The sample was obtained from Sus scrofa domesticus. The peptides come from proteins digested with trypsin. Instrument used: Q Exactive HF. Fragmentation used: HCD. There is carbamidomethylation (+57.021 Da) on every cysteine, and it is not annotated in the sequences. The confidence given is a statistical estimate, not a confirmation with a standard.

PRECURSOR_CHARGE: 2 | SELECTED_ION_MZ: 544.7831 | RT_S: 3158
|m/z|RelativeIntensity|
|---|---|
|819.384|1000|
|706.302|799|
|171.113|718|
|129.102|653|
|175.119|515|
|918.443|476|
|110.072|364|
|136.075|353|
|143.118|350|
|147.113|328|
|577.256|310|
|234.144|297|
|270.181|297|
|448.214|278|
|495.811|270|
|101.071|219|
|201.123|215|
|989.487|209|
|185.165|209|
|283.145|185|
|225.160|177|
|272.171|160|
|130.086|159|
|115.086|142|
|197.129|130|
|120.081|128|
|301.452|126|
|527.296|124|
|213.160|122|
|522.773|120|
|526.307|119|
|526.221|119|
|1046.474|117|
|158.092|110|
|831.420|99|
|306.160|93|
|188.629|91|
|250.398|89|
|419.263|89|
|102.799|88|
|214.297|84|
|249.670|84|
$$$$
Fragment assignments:
- a2, 143.118
- y1-17, 158.092
- b2, 171.113
- y1, 175.119
- int. VL-28, 185.165
- int. VL, 213.160
- b3, 270.181
- y4, 448.214
- y5, 577.256
- y6, 706.302
- y7, 819.384
- y8, 918.443
- y9, 989.487
Leading candidate: VAVLEESGER (99%)
PTMs: none; Monoisotopic mass: 1087.5510 Da; Precursor error: +0.6 ppm; Matched intensity: 51%; Backbone bonds with an ion: 7 of 9; Neutral mass: 1087.552 Da; Order not fixed by the main ion series: S7-E9